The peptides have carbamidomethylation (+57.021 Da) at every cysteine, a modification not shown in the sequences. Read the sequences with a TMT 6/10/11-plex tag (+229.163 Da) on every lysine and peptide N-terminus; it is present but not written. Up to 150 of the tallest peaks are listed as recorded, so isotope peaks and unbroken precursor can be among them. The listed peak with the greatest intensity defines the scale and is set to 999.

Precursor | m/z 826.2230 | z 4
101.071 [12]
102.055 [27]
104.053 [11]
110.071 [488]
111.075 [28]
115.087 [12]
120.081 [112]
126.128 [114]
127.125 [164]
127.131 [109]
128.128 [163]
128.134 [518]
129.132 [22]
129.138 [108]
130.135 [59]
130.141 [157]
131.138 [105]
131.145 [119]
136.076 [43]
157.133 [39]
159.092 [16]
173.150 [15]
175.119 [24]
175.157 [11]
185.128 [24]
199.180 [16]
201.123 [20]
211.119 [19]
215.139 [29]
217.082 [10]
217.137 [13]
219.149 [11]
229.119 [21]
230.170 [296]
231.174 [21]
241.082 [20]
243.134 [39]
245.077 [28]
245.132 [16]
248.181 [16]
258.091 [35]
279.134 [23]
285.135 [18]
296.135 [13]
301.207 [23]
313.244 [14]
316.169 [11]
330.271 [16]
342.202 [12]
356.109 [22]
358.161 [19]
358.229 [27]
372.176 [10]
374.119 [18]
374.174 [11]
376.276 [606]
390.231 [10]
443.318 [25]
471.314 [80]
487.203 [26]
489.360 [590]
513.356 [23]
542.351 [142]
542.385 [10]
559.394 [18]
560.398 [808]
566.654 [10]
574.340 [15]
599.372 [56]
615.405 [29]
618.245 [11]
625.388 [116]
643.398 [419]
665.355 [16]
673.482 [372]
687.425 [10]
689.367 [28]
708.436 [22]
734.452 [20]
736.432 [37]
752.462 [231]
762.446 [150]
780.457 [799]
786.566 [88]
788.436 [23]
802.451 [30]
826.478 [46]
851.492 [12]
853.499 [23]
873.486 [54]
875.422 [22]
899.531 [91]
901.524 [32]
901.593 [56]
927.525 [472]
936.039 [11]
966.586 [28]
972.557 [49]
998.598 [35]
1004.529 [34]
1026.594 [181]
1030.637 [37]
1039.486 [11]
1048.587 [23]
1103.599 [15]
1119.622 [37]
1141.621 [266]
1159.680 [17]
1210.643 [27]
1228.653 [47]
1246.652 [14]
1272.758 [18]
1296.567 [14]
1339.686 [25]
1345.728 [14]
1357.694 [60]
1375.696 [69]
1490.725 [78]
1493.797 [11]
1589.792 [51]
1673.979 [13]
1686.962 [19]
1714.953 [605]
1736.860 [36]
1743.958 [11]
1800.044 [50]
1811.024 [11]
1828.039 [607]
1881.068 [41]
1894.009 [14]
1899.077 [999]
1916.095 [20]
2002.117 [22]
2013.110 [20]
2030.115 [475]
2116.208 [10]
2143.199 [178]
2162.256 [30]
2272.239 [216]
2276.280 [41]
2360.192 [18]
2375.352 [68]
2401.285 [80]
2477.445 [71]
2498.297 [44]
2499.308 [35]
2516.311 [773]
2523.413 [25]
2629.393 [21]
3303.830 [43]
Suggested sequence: AGIATHFVDSEKLAMLEEDLLALK, very strong
Mods: only the fixed ones
Mass error: +0.5 ppm
Explained intensity: 90%
Bonds covered: 23 of 23
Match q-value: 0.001
Organism: Homo sapiens
Observed mass: 3300.863 Da
Assignments: 376.276 -> y1; 489.360 -> y2; 560.398 -> y3; 673.482 -> y4; 786.566 -> y5; 901.593 -> y6; 1030.637 -> y7; 1159.680 -> y8; 1272.758 -> y9; 2276.280 -> y16; 2375.352 -> y17; 301.207 -> b1; 358.229 -> b2; 471.314 -> b3; 542.351 -> b4; 643.398 -> b5; 780.457 -> b6; 927.525 -> b7; 1026.594 -> b8; 1141.621 -> b9; 1228.653 -> b10; 1357.694 -> b11; 1714.953 -> b12; 1828.039 -> b13; 1899.077 -> b14; 2030.115 -> b15; 2143.199 -> b16; 2272.239 -> b17; 2401.285 -> b18; 2516.311 -> b19; 2629.393 -> b20; 542.385 -> y3-H2O; 625.388 -> b5-H2O; 762.446 -> b6-H2O; 1210.643 -> b10-H2O; 1339.686 -> b11-H2O; 1811.024 -> b13-NH3; 1881.068 -> b14-H2O; 2498.297 -> b19-H2O; 443.318 -> a3; 615.405 -> a5; 752.462 -> a6; 899.531 -> a7; 998.598 -> a8; 1686.962 -> a12; 1800.044 -> a13; 2002.117 -> a15; 157.133 -> int. IA-CO; 185.128 -> int. IA; 201.123 -> int. DL-CO; 215.139 -> int. LE-CO; 217.082 -> int. SE; 217.137 -> int. ML-CO; 229.119 -> int. DL; 243.134 -> int. LE; 245.077 -> int. ED; 245.132 -> int. ML; 285.135 -> int. HF; 316.169 -> int. LAM; 342.202 -> int. DLL; 356.109 -> int. EED-H2O; 358.161 -> int. EDL; 372.176 -> int. LEE; 374.119 -> int. EED; 374.174 -> int. MLE; 487.203 -> int. LEED; 574.340 -> int. SEK; 687.425 -> int. SEKL; 689.367 -> int. DSEK; 102.055 -> imm. E; 104.053 -> imm. M; 110.071 -> imm. H; 120.081 -> imm. F; 230.170 -> tag ion; 126.128 -> reporter ion; 127.125 -> reporter ion; 127.131 -> reporter ion; 128.128 -> reporter ion; 128.134 -> reporter ion; 129.132 -> reporter ion; 129.138 -> reporter ion; 130.135 -> reporter ion; 130.141 -> reporter ion; 131.138 -> reporter ion; 131.145 -> reporter ion; 111.075 -> imm. H M+1; 231.174 -> tag ion M+1; 2499.308 -> b19-H2O M+1

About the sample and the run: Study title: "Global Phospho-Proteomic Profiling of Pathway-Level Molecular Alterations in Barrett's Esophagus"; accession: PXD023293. This one is from Homo sapiens. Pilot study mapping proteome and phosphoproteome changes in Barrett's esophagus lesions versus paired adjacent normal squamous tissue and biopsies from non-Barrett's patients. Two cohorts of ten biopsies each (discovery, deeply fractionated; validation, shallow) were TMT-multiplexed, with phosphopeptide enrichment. Sample conditions: material: esophageal biopsy; multiplexed: Barrett's esophagus, paired adjacent normal and non-Barrett's control biopsies. The digesting enzyme was trypsin. Data were collected on Q Exactive HF-X. Where isotope peaks gave a fragment's charge, it was converted to its singly charged m/z.